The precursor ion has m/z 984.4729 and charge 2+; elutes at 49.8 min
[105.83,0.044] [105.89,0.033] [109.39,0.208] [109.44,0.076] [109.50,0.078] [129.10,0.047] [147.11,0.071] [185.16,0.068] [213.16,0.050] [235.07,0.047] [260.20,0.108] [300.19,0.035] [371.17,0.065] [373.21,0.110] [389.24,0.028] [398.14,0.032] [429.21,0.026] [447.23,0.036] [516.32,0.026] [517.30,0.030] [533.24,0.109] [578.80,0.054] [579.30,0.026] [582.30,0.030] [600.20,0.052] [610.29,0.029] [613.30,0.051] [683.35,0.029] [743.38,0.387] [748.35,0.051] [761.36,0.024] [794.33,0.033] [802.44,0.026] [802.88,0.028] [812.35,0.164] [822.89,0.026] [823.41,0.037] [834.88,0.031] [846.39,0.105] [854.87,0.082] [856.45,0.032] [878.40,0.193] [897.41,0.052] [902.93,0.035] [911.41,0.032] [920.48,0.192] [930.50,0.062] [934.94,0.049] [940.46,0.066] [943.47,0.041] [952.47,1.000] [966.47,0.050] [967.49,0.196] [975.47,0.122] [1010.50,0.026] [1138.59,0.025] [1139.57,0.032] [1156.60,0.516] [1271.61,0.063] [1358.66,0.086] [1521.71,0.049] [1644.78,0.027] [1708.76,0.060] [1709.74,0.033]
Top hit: VLSM[Oxidation]YSDPEQREQEIK
Probability: 0.99
Alternative assignments: n/a
Modifications: oxidation on M4 | Elemental formula: C83H134N22O31S | Calculated monoisotopic mass: 1966.9306 Da | Error: +0.3 ppm | Matched intensity: 62% | Cleavages seen: 13 of 15 | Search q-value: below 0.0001 | Residues the ladder does not order: P8-E9, R11-E12
Fragment annotation: 952.47 parent-CH4SO++ | 1156.60 y9 | 878.40 y14++ | 812.35 b7 | 975.47 parent-H2O++ | 260.20 y2 | 846.39 y14-CH4SO++ | 1358.66 y11 | 854.87 b14++ | 147.11 y1 | 185.16 a2 | 1271.61 y10 | 930.50 y7 | 1708.76 b14 | 578.80 y9++ | 748.35 b7-CH4SO | 213.16 b2 | 1521.71 y12 | 934.94 y15++ | 129.10 y1-H2O | 447.23 b4 | 300.19 b3 | 794.33 b7-H2O | 398.14 internal SM[Oxidation]Y | 1139.57 y9-NH3 | 911.41 b15++ | 834.88 y13++ | 517.30 y4 | 582.30 a5 | 610.29 b5 | 802.88 y13-CH4SO++ | 389.24 y3 | 429.21 b4-H2O | 802.44 y6 | 1138.59 y9-H2O | 761.36 y12++

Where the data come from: Digest: trypsin. Acquisition details: instrument Orbitrap Exploris 480, fragmentation HCD.